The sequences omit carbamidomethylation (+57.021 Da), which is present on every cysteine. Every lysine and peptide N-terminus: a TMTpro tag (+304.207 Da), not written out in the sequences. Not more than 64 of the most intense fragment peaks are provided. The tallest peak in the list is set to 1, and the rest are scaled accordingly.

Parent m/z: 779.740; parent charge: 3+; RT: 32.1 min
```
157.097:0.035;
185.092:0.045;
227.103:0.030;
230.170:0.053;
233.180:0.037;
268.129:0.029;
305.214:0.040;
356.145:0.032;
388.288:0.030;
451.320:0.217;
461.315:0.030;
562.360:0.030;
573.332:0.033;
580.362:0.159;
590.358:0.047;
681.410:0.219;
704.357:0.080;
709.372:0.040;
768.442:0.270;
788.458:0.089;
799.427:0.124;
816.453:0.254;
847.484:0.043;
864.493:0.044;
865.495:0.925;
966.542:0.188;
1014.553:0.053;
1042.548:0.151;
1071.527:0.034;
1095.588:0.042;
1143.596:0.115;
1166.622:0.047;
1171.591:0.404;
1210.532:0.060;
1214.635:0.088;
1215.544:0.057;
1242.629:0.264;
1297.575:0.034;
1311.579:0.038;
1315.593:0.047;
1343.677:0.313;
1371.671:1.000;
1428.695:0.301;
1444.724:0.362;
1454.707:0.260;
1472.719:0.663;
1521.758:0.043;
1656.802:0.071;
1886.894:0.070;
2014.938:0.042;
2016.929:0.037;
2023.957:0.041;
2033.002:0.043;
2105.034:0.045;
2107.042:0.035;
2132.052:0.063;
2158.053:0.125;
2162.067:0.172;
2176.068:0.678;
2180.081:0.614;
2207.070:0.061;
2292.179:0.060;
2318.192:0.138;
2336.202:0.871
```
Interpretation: REPEPEEAETPSTEK (prob. 99%)
Modifications: only the fixed ones | Chemical formula: C87[13C]14H163N21[15N]4O37 | Matched intensity: 63% | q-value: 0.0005 | Precursor neutral mass: 2336.198 Da | Stretches of unproven order: P3-E4, P5-E6
Fragment assignments:
```
157.097:0.035 (PS-28 internal);
185.092:0.045 (PS internal);
227.103:0.030 (EP internal);
230.170:0.053 (n/a);
233.180:0.037 (n/a);
268.129:0.029 (n/a);
305.214:0.040 (cleaved tag);
356.145:0.032 (EPE internal);
388.288:0.030 (n/a);
451.320:0.217 (y(1));
461.315:0.030 (b(1));
562.360:0.030 (a(2));
573.332:0.033 (b(2)-17);
580.362:0.159 (y(2));
590.358:0.047 (b(2));
681.410:0.219 (y(3));
704.357:0.080 (n/a);
709.372:0.040 (n/a);
768.442:0.270 (y(4));
788.458:0.089 (a(4));
799.427:0.124 (b(4)-17);
816.453:0.254 (b(4));
847.484:0.043 (y(5)-18);
864.493:0.044 (n/a);
865.495:0.925 (y(5));
966.542:0.188 (y(6));
1014.553:0.053 (a(6));
1042.548:0.151 (b(6));
1071.527:0.034 (n/a);
1095.588:0.042 (y(7));
1143.596:0.115 (a(7));
1166.622:0.047 (y(8));
1171.591:0.404 (b(7));
1210.532:0.060 (n/a);
1214.635:0.088 (a(8));
1215.544:0.057 (n/a);
1242.629:0.264 (b(8));
1297.575:0.034 (n/a);
1311.579:0.038 (n/a);
1315.593:0.047 (n/a);
1343.677:0.313 (a(9));
1371.671:1.000 (b(9));
1428.695:0.301 (n/a);
1444.724:0.362 (a(10));
1454.707:0.260 (b(10)-18);
1472.719:0.663 (b(10));
1521.758:0.043 (y(11));
1656.802:0.071 (b(12));
1886.894:0.070 (b(14));
2014.938:0.042 (n/a);
2016.929:0.037 (n/a);
2023.957:0.041 (n/a);
2033.002:0.043 (n/a);
2105.034:0.045 (n/a);
2107.042:0.035 (n/a);
2132.052:0.063 (n/a);
2158.053:0.125 (n/a);
2162.067:0.172 (n/a);
2176.068:0.678 (n/a);
2180.081:0.614 (n/a);
2207.070:0.061 (n/a);
2292.179:0.060 (n/a);
2318.192:0.138 (n/a);
2336.202:0.871 (n/a)
```

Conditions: This sample is of Rattus norvegicus origin. Sample details: material: hippocampus; time: aged (70 weeks old at start); tmt mix: ethanol gavage and water gavage rats; fraction: 5. For digestion, trypsin was used. MS/MS acquired on Q Exactive HF.